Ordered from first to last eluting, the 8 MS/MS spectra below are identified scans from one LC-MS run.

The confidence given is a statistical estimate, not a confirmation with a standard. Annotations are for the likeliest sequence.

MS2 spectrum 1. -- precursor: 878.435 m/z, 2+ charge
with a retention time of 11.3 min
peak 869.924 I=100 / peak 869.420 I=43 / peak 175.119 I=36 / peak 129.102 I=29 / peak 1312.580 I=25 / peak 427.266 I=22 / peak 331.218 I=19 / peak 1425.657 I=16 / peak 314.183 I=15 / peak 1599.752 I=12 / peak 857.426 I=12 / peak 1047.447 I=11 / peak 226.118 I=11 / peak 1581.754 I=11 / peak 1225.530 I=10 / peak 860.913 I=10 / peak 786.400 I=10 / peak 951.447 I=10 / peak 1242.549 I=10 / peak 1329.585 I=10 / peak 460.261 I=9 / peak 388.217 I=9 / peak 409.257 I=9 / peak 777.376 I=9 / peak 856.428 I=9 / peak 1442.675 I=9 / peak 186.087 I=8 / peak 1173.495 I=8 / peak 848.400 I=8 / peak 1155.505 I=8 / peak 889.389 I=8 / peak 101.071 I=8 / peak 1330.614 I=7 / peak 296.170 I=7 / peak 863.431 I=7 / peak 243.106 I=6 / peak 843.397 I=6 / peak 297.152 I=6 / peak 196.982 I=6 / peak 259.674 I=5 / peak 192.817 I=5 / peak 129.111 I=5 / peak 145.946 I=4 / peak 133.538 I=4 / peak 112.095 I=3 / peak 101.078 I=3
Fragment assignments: precursor-NH3^2 869.924, precursor-H2O^2 869.420, y1 175.119, y11-NH3 1312.580, b4 427.266, y2 331.218, b13 1425.657, b3 314.183, b14 1581.754, y10-NH3 1225.530, y8 951.447, y10 1242.549, y11 1329.585, y3 460.261, b4-H2O 409.257, y6 777.376, y12 1442.675, b2 186.087, Q immonium 101.071, b3-H2O 296.170, b3-NH3 297.152
Likeliest peptide: ANKISYQSSSTEERR (firm)
PTMs: none; Elemental formula: C71H118N24O28; Monoisotopic mass: 1754.8547 Da; Bond coverage: 9 of 14; Source protein: Semenogelin-1 (SEMG1, P04279)

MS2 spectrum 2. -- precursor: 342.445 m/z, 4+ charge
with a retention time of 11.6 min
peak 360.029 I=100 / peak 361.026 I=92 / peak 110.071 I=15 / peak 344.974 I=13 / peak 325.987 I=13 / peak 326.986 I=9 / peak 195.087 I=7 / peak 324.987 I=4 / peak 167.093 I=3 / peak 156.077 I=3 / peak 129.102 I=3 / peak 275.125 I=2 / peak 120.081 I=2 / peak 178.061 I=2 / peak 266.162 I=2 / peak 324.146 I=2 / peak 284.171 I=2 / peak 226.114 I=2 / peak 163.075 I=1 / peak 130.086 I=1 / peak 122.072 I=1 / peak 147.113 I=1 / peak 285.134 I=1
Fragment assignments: H immonium 110.071, b2 195.087, a2 167.093, y1-H2O 129.102, F immonium 120.081, y2-H2O 266.162, b3-H2O 324.146, y2 284.171, y1-NH3 130.086, y1 147.113
Likeliest peptide: GHFHRVVIHHK (good)
PTMs: none; Elemental formula: C63H95N23O12; Monoisotopic mass: 1365.7531 Da; Bond coverage: 3 of 10; Source protein: Semenogelin-1 (SEMG1, P04279)

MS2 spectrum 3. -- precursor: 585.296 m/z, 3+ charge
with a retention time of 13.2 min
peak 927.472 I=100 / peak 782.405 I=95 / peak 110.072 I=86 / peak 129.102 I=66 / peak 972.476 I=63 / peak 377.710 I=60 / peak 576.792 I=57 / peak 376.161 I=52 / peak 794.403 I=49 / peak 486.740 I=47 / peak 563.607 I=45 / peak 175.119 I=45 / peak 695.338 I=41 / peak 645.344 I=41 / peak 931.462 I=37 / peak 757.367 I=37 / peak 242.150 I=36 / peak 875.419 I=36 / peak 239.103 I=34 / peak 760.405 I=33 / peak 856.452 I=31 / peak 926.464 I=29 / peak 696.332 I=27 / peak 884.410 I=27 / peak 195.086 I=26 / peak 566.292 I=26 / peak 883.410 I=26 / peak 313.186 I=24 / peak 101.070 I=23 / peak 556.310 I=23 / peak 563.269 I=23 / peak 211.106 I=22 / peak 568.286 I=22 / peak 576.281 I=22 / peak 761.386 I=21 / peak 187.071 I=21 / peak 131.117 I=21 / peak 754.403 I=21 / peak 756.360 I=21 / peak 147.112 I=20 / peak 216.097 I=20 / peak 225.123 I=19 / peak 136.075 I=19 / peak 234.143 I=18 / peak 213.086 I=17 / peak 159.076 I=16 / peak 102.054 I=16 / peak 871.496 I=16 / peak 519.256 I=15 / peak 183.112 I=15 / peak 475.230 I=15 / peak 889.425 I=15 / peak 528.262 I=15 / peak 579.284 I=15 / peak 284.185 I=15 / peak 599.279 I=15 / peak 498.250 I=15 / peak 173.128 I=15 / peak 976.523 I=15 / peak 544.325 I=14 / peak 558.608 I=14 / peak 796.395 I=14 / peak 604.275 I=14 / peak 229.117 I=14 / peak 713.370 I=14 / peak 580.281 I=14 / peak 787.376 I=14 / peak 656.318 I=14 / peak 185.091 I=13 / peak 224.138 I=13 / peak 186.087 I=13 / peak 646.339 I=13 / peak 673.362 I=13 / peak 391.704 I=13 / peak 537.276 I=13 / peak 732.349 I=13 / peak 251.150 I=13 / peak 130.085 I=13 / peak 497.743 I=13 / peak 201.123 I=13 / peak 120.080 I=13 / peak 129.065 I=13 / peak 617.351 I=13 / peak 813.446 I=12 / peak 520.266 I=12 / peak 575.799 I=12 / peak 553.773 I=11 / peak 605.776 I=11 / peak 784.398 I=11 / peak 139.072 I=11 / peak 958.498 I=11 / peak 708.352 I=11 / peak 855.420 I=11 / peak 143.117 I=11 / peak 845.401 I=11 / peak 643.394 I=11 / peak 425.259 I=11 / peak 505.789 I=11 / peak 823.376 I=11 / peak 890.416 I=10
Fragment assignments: b6 782.405, H immonium 110.072, y9 972.476, y9^2 486.740, y1 175.119, b5 645.344, y8 875.419, y7 760.405, Q immonium 101.070, E immonium 102.054, precursor-H2O^3 579.284, y5 544.325, y6 673.362, b6^2 391.704, b8^2 497.743, b2-NH3^2 120.080, a5 617.351, b10^2 605.776
Likeliest peptide: VRQNFHPDSEAAINR (firm)
PTMs: none; Elemental formula: C74H116N26O24; Monoisotopic mass: 1752.8656 Da; Bond coverage: 7 of 14; Source protein: Ferritin, mitochondrial (FTMT, Q8N4E7)
Apparently also in the isolation window: LQAVTDDHIR (2+), giving b2 242.150, b3 313.186, y3 425.259, y6 756.360, y8 926.464

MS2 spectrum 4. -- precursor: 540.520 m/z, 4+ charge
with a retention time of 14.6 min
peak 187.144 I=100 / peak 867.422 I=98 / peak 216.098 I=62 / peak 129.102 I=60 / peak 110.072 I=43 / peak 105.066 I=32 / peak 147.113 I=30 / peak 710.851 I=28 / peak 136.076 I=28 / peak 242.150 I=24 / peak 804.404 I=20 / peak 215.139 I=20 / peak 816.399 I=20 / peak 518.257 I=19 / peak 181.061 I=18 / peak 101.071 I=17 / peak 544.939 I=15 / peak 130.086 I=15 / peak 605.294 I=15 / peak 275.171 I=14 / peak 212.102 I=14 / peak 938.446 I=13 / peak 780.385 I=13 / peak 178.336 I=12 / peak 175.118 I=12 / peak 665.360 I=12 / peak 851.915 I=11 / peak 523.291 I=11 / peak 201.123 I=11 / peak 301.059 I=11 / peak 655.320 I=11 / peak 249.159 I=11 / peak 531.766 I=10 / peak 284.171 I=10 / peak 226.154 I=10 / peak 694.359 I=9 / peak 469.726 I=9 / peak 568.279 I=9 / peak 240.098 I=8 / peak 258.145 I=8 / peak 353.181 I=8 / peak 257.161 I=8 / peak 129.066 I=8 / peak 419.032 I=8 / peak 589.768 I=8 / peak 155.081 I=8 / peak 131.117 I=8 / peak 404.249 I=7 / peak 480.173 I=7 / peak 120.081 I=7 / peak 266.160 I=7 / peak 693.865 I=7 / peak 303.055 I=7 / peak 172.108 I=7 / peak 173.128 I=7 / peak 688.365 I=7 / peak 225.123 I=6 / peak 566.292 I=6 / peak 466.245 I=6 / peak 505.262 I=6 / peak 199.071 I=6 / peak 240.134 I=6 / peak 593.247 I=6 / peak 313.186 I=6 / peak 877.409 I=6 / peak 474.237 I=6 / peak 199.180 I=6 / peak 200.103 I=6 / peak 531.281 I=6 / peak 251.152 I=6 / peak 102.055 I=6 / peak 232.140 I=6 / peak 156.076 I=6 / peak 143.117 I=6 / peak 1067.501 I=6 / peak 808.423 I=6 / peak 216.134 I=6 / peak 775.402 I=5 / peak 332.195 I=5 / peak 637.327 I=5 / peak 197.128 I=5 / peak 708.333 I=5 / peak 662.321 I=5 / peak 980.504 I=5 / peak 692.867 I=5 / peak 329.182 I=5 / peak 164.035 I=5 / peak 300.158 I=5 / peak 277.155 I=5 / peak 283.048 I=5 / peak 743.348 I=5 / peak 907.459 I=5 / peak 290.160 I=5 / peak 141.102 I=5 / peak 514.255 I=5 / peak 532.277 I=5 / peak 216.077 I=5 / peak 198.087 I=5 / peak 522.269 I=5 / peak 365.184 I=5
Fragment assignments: b2 216.098, y1-H2O 129.102, H immonium 110.072, y1 147.113, y12^2 710.851, y14^2 816.399, y5 518.257, Q immonium 101.071, y1-NH3 130.086, y8 938.446, y15^2 851.915, y2-NH3 201.123, y6 655.320, y8^2 469.726, y15^3 568.279, y10-NH3^2 589.768, b2-NH3 199.071, int. IQA 313.186, y12^3 474.237, E immonium 102.055, y9 1067.501, y3 332.195, y11^2 662.321, b3 329.182, b2-H2O 198.087
Likeliest peptide: SQIQAPNPKQEPWHGENAK (firm)
PTMs: none; Elemental formula: C94H143N29O30; Monoisotopic mass: 2158.0556 Da; Bond coverage: 12 of 18; Source protein: Semenogelin-1 (SEMG1, P04279)

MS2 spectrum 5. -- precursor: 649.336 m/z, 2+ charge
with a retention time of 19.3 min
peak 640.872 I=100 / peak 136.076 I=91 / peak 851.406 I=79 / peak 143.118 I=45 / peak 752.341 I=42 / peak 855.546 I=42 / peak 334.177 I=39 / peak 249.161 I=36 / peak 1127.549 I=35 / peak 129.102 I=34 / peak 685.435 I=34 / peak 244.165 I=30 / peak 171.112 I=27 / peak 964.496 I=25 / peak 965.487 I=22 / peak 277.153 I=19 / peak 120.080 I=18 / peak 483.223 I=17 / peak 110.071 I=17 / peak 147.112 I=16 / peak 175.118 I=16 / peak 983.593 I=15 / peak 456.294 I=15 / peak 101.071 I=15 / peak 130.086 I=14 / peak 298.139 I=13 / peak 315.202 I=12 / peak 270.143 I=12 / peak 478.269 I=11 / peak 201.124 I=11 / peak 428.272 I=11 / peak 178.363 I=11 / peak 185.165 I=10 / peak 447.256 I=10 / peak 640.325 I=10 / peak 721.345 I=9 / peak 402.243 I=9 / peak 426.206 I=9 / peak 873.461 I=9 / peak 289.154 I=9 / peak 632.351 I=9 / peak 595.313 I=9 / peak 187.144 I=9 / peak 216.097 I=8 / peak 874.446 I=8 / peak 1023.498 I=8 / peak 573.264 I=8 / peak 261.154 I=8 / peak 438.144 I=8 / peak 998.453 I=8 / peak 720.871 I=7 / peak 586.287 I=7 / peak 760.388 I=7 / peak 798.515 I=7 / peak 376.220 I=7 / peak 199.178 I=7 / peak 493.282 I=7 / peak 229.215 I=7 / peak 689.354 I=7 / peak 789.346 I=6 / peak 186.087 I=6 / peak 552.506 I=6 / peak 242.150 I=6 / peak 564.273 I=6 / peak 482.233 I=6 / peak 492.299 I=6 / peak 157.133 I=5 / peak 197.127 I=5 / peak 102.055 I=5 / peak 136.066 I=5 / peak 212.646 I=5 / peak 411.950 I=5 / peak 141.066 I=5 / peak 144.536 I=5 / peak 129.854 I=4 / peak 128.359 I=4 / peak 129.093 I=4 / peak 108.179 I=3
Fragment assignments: Y immonium 136.076, y7 851.406, a2 143.118, y6 752.341, b3 334.177, int. YL-CO 249.161, y9 1127.549, y1-H2O 129.102, y2 244.165, b2 171.112, y8 964.496, int. YL 277.153, y1 147.112, y1-NH3 130.086, y3 315.202, y4 478.269, b4 447.256, precursor-H2O^2 640.325, y7^2 426.206, int. C[+57.0215]NY 438.144, int. VYL 376.220, y9^2 564.273
Likeliest peptide: AVYLVC[+57.0215]NYAPK (firm)
PTMs: carbamidomethylation on C6; Elemental formula: C60H92N14O16S; Monoisotopic mass: 1296.6536 Da; Bond coverage: 8 of 10; Source protein: Peptidase inhibitor 15 (PI15, O43692)

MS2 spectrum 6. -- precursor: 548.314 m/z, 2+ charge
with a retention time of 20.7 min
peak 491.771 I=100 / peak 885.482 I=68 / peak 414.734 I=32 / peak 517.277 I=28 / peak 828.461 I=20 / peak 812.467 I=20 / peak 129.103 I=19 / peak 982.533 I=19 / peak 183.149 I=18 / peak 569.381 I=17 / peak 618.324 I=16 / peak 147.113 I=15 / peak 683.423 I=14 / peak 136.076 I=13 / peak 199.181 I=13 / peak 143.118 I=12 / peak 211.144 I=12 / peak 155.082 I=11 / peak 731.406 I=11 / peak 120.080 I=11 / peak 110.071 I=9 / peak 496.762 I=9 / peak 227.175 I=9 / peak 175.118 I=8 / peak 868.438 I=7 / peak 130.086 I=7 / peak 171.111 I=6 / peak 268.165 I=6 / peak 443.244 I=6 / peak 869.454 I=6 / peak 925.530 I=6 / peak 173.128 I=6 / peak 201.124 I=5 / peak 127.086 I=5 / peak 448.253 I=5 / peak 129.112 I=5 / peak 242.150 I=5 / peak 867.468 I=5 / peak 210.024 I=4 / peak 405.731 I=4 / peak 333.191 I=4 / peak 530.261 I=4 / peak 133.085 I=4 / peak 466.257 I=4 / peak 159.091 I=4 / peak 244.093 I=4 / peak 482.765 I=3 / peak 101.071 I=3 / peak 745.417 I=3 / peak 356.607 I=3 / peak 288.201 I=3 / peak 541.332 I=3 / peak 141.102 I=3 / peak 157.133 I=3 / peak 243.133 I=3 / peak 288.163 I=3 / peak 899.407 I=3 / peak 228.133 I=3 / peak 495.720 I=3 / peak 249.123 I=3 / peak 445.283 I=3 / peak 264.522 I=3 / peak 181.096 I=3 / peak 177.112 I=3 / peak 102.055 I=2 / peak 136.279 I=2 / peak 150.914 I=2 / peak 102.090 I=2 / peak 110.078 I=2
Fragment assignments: y9^2 491.771, y8 885.482, y7^2 414.734, y4 517.277, y7 828.461, y1-H2O 129.103, y9 982.533, a2 183.149, y5 618.324, y1 147.113, b2 211.144, int. PG 155.082, y6 731.406, y1-NH3 130.086, b3 268.165, y8^2 443.244, int. PG-CO 127.086, y8-H2O 867.468, y7-H2O^2 405.731, y2 333.191, W immonium 159.091, y9-H2O^2 482.765, b8-H2O 745.417
Likeliest peptide: LPGPLTPSWK (firm)
PTMs: none; Elemental formula: C53H82N12O13; Monoisotopic mass: 1094.6124 Da; Bond coverage: 8 of 9; Source protein: Isoform 2 of Protamine-2 (PRM2, P04554-2)

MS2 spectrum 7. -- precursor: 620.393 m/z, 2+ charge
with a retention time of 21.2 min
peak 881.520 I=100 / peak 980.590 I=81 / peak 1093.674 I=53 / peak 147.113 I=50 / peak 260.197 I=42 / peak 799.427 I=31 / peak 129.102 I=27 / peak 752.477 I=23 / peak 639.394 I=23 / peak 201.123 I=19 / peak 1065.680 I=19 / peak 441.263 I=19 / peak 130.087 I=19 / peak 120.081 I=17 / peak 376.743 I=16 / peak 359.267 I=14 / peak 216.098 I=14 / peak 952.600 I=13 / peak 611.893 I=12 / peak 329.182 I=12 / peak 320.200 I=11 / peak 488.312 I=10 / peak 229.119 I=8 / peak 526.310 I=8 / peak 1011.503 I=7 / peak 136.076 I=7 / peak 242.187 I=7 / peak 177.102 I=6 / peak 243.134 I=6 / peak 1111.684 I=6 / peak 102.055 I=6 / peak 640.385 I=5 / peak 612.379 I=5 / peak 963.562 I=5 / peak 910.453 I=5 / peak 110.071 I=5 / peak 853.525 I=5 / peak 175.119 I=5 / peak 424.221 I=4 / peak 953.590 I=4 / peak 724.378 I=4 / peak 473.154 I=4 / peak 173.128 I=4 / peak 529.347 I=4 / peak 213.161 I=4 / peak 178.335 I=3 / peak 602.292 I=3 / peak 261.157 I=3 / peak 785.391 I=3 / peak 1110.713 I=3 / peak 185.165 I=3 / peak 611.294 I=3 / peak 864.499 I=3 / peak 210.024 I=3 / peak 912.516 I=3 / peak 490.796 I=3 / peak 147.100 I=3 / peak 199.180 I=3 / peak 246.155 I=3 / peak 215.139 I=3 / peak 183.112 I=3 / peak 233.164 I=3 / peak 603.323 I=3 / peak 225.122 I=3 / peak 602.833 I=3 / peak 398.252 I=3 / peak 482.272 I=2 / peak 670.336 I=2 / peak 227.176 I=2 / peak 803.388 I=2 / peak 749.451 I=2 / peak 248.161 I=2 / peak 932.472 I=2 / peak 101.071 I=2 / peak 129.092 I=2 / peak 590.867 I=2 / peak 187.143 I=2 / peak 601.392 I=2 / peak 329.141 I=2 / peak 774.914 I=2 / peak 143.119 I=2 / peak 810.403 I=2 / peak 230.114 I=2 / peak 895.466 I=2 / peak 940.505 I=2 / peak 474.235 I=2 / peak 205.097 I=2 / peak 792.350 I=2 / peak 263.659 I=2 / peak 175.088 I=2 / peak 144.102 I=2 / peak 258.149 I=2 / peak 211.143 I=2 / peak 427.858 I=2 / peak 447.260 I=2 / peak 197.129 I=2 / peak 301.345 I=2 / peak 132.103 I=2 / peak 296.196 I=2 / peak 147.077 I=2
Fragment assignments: b7 881.520, b8 980.590, b9 1093.674, y1 147.113, y2 260.197, y1-H2O 129.102, b6 752.477, b5 639.394, int. EV-CO 201.123, a9 1065.680, b7^2 441.263, y1-NH3 130.087, b6^2 376.743, y3 359.267, a8 952.600, b5^2 320.200, y4 488.312, int. EV 229.119, b4 526.310, y2-H2O 242.187, int. IE 243.134, E immonium 102.055, b8-NH3 963.562, a7 853.525, int. VL 213.161, int. VL-CO 185.165, b7-NH3 864.499, b8^2 490.796, int. LI-CO 199.180, int. IE-CO 215.139, int. IE-H2O 225.122, b3 398.252, int. LI 227.176, Q immonium 101.071, y5 601.392
Likeliest peptide: RLQQLIEVLK (firm)
PTMs: none; Elemental formula: C56H102N16O15; Monoisotopic mass: 1238.7711 Da; Bond coverage: 7 of 9; Source protein: Acrosin (ACR, P10323)

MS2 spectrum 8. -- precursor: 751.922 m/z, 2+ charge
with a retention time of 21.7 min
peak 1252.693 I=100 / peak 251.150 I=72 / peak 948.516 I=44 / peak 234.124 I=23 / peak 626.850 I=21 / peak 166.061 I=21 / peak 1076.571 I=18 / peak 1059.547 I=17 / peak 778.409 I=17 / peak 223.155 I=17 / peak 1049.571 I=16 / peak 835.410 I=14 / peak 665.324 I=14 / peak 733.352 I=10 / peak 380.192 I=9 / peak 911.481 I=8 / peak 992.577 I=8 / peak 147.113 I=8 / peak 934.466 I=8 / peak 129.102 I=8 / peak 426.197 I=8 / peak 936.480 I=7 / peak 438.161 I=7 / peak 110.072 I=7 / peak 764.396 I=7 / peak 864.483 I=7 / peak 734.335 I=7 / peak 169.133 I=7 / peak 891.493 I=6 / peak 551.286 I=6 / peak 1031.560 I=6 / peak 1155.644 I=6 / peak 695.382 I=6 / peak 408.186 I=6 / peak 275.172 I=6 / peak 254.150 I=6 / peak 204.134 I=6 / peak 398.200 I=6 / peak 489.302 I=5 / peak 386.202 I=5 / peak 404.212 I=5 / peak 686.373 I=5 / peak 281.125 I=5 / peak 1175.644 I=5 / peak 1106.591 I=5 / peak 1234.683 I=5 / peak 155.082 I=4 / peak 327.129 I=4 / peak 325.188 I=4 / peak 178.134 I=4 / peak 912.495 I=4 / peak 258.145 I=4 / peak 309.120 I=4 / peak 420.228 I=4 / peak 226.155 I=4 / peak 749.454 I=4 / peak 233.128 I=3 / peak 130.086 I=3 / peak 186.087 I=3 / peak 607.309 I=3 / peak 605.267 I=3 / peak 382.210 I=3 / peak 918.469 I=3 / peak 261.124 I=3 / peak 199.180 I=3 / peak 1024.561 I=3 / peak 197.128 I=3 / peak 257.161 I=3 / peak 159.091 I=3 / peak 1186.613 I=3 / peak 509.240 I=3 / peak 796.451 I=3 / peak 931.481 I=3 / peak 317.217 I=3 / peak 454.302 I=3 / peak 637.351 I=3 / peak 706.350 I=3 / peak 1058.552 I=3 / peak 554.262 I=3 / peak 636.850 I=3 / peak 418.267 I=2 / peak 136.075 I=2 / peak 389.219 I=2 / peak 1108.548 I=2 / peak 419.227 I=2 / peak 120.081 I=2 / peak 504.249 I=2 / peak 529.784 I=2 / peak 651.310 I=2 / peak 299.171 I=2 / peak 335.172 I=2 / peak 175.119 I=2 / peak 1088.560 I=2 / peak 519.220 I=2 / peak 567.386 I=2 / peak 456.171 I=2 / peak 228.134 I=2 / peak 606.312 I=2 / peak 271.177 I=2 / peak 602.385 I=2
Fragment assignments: y11 1252.693, b2 251.150, y11^2 626.850, a2 223.155, y9 992.577, y1 147.113, y1-H2O 129.102, H immonium 110.072, int. PYKDFI 764.396, y8 864.483, y10 1155.644, y12^2 695.382, y2 204.134, y5 489.302, y12-H2O^2 686.373, y11-H2O 1234.683, y7 749.454, y1-NH3 130.086, b10 1186.613, y3 317.217, int. YKDF 554.262, y4 418.267, Y immonium 136.075, int. PYK 389.219, F immonium 120.081, int. PYKDF 651.310, y6 602.385
Likeliest peptide: LHPYKDFIATLGK (firm)
PTMs: none; Elemental formula: C72H111N17O18; Monoisotopic mass: 1501.8293 Da; Bond coverage: 12 of 12; Source protein: Prostatic acid phosphatase (ACP3, P15309)

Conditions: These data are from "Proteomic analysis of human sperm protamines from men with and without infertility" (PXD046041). The sample was prepared from Homo sapiens. Hypotonic sperm lysis, reduction/alkylation, HCl acid extraction and TCA precipitation of protamines; SDS-PAGE protamine 1/2 bands digested with trypsin, chymotrypsin or elastase; nanoLC C18 30 min gradient, Orbitrap Fusion Lumos data-dependent MS/MS. Experimental condition: material: sperm; extract: acid-extracted protamines, gel bands of protamine 1 and 2. Cleavage enzyme: trypsin. Acquisition instrument: Orbitrap Fusion Lumos.